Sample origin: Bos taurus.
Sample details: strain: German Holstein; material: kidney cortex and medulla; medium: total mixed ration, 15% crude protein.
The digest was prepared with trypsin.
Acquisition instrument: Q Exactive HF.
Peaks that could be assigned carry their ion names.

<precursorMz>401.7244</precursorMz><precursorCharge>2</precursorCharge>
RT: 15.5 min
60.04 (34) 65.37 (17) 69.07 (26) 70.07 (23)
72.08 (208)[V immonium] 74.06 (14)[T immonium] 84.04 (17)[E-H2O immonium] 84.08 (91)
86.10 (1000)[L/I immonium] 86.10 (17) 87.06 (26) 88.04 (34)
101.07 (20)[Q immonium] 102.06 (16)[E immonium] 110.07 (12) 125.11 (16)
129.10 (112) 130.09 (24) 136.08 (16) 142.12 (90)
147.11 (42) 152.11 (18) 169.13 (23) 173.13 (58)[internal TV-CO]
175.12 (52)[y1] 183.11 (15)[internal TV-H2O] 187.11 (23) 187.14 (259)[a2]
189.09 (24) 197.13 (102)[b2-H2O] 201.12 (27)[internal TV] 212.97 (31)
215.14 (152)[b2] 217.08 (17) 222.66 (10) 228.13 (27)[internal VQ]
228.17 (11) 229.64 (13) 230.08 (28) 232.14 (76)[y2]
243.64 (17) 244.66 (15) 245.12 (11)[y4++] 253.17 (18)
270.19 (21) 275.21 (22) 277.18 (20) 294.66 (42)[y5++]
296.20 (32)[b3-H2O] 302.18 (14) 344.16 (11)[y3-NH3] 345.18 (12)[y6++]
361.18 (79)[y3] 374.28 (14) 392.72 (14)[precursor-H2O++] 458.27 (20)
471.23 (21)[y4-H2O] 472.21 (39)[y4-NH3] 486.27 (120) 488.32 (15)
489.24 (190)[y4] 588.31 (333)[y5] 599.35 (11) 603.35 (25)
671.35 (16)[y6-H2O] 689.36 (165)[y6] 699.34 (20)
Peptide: ITVQEGR (70%) or LTVQEGR (30%)
The I/L forms fit the peaks equally well.
Precursor neutral mass: 801.434 Da
Likely interfering peptide: LRSEIDNVKK/3 at m/z 401.23, with 147.11: y1 | 270.19: b2 | 275.21: y2 | 374.28: y3 | 486.27: b4 | 599.35: b5 | 603.35: y5